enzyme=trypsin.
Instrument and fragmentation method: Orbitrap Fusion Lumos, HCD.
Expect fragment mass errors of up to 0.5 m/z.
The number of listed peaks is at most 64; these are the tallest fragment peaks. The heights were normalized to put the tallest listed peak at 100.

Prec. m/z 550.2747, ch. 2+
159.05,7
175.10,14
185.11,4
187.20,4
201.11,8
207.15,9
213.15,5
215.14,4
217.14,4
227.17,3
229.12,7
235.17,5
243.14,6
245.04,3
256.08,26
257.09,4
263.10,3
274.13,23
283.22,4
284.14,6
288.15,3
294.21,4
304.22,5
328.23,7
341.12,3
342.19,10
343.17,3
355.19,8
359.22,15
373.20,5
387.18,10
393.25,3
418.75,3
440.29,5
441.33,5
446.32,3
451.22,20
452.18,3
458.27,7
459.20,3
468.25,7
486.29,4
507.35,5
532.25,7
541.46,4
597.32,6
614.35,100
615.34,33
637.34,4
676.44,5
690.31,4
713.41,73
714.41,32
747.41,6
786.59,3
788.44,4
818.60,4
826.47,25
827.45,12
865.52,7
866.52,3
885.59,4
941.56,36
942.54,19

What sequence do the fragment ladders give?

The precursor m/z of 550.2747 at charge 2+ translates to a neutral mass of 1098.535 Da.

In the y series, reading runs from the C-terminus and begins at water plus a proton (19.018):
y1 175.10: +156.08 = R
y2 304.22: +129.12 = E
y3 451.22: +147.00 = F
y4 614.35: +163.13 = Y
y5 713.41: +99.06 = V
y6 826.47: +113.06 = L/I
y7 941.56: +115.09 = D
Intact peptide (MH+) less the final y ion: 157.98 = a gap consistent with A + S, or G + T

Reading the b ions from the N-terminus, with a proton (1.007) as the start:
b2 159.05: +158.04 = a gap consistent with A + S, or G + T
b3 274.13: +115.08 = D
b4 387.18: +113.05 = L/I
b5 486.29: +99.11 = V

Putting the steps together: <158.04>DLVYFER. This is not a full sequence. L stands for leucine or isoleucine, which have the same mass.

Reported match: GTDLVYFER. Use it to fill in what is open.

GT accounts for the 158.04 gap (calc. 158.069).
Peptide mass: 1098.535 Da (calculated).

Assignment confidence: 99%
Annotated peaks:
b2 159.05
y1 175.10
b3-H2O 256.08
b3 274.13
y2 304.22
a4 359.22
b4 387.18
y3 451.22
y3 M+1 452.18
a5 458.27
b5-H2O 468.25
b5 486.29
y4-NH3 597.32
y4 614.35
y4 M+1 615.34
y5 713.41
y5 M+1 714.41
y6 826.47
y6 M+1 827.45
y7 941.56
y7 M+1 942.54